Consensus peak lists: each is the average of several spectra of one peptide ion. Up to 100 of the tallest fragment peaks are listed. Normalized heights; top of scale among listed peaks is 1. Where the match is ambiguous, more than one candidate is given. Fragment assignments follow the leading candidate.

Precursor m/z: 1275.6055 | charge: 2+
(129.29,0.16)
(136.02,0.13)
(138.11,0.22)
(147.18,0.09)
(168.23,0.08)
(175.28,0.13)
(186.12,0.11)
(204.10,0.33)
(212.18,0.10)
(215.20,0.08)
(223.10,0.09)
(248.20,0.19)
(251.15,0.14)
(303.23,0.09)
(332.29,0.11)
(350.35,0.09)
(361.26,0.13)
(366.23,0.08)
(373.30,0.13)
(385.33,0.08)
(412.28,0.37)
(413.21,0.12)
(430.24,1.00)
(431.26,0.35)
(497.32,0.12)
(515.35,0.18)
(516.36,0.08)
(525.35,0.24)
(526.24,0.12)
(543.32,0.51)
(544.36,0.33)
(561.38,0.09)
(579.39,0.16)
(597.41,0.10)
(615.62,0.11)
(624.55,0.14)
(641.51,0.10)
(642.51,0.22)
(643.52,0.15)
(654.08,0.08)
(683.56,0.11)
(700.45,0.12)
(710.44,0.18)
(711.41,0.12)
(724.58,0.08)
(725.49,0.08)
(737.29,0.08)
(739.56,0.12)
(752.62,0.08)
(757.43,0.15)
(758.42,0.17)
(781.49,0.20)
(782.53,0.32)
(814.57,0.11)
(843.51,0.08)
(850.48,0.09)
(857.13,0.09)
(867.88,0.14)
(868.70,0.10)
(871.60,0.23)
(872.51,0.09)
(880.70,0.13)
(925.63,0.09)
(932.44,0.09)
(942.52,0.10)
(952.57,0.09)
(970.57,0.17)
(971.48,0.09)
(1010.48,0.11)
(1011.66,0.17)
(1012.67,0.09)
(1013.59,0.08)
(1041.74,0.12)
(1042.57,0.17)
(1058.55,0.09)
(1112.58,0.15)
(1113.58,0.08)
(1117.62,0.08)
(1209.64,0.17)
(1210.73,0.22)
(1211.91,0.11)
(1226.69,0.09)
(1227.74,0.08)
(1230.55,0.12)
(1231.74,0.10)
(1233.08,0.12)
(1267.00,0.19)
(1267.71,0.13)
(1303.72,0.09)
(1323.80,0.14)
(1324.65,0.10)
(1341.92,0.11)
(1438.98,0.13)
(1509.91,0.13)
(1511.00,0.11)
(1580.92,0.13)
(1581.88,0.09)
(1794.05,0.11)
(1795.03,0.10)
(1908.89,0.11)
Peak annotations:
147.18  y(1) +K
248.20  y(2) +T
361.26  y(3) +L
579.39  y(5) +SM
710.44  y(6) +M
781.49  y(7) +A
1011.66  y(9) +MV
1209.64  y(11) +PT
1323.80  y(12) +N
1509.91  y(14) +AN[+0.9840]
1580.92  y(15) +A
1794.05  y(18) +GGV
1908.89  y(19) +D
430.24  b(3) +EYH
543.32  b(4) +L
642.51  b(5) +V
757.43  b(6) +D
814.57  b(7) +G
871.60  b(8) +G
970.57  b(9) +V
561.38  y(5)-H2O
412.28  b(3)-H2O
525.35  b(4)-H2O
952.57  b(9)-H2O
515.35  a(4)
843.51  a(8)
942.52  a(9)
1112.58  y(10) or b(11)
136.02  imm(Y)
413.21  b(3)-H2O M+1
431.26  b(3) M+1
872.51  b(8) M+1
971.48  b(9) M+1
1012.67  y(9) M+1
1511.00  y(14) M+1
1581.88  y(15) M+1
1795.03  y(18) M+1
Possible identities:
- EYHLVDGGVAAN[+0.9840]NPTMVAMSMLTK: 0.75
- EYHLVDGGVAANN[+0.9840]PTMVAMSMLTK: 0.20
The doubt is over which residue is modified.

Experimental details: Taxon: Zea mays. The spectra were recorded with HCD fragmentation. MS2 resolution: low (0.5 m/z tolerance).